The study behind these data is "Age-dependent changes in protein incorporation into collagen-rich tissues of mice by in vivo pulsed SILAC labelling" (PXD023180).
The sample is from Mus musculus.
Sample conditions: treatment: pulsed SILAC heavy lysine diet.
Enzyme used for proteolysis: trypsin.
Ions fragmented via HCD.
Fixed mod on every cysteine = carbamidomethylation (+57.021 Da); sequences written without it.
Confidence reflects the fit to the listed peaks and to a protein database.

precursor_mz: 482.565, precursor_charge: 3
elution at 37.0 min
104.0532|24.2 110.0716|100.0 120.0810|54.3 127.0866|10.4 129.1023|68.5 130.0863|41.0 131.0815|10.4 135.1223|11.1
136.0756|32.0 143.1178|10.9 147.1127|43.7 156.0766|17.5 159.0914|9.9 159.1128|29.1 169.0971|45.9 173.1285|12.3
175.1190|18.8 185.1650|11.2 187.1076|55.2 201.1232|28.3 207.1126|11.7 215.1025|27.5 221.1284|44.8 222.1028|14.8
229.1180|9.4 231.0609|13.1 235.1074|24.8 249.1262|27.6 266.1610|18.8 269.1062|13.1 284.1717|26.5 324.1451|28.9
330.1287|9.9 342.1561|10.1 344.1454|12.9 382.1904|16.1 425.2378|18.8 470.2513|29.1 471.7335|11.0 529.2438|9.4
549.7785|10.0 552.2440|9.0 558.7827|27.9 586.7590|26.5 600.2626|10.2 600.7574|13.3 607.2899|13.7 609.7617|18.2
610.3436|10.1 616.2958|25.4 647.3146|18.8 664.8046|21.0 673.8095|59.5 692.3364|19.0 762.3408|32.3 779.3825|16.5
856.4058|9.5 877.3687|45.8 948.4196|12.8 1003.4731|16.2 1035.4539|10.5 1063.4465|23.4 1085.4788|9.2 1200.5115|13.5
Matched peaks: y1 +K 147.1127 | y2 +H 284.1717 | y3 +W 470.2513 | y6 +DRD 856.4058 | y7 +F 1003.4731 | y8(2+) +L 558.7827 | y9(2+) +D 616.2958 | y10(2+) +D 673.8095 | b2 +VD 215.1025 | b3 +D 330.1287 | y1-H2O 129.1023 | y1-NH3 130.0863 | y2-H2O 266.1610 | y8-H2O(2+) 549.7785 | y9-H2O(2+) 607.2899 | y10-H2O(2+) 664.8046 | a2 187.1076 | internal-DDL 344.1454 | immonium H 110.0716 | immonium F 120.0810 | immonium W 159.0914
Candidates, best first:
* VDDLFDRDWHK - 0.99
PTMs: none | Calculated mass: 1444.6735 Da | Share of listed intensity explained: 46% | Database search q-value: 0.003 | Protein match: Collagen, type XXII, alpha 1 (Col22a1, E9Q7P1) | Location: 365-375 | Species: Mus musculus | Stretches of unproven order: D6-D8